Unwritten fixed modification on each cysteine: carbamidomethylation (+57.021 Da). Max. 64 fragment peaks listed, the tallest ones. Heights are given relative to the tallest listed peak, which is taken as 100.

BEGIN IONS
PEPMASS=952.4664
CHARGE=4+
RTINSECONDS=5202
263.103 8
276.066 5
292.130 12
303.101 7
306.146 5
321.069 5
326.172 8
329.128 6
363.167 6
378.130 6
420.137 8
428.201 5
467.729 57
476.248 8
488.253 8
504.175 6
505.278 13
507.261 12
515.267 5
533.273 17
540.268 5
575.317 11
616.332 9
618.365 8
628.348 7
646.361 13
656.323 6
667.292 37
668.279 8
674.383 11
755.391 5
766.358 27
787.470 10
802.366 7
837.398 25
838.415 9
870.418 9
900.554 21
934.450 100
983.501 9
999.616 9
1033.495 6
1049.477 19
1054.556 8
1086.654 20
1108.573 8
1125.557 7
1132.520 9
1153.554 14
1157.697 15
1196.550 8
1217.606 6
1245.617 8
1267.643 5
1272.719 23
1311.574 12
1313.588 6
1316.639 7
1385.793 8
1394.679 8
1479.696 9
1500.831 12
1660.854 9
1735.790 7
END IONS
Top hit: AYGAGLLSSFGELQYALSDKPEVVDFDPAVCCVTK, 0.99
Modified residues: only the fixed ones
Matched intensity: 57%
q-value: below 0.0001
Order taken from the database: A1-G3, G5-L6, S8-E12, L13-L17, S18-V24, C32-K35
Fragment matches:
  507.261 y4
  667.292 y5
  766.358 y6
  837.398 y7
  934.450 y8
  467.729 y8^2+
  1049.477 y9
  1196.550 y10
  1311.574 y11
  1033.495 y18^2+
  292.130 b3
  363.167 b4
  533.273 b6
  646.361 b7
  1153.554 b12
  515.267 b6-18
  628.348 b7-18
  505.278 a6
  618.365 a7
  1125.557 a12
  263.103 internal-DF
  321.069 internal-CC
  326.172 internal-PEV
  378.130 internal-DFD
  420.137 internal-VCC
  476.248 internal-LQYA
  540.268 internal-PEVVD

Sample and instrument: For digestion, trypsin was used. The fragmentation method was HCD.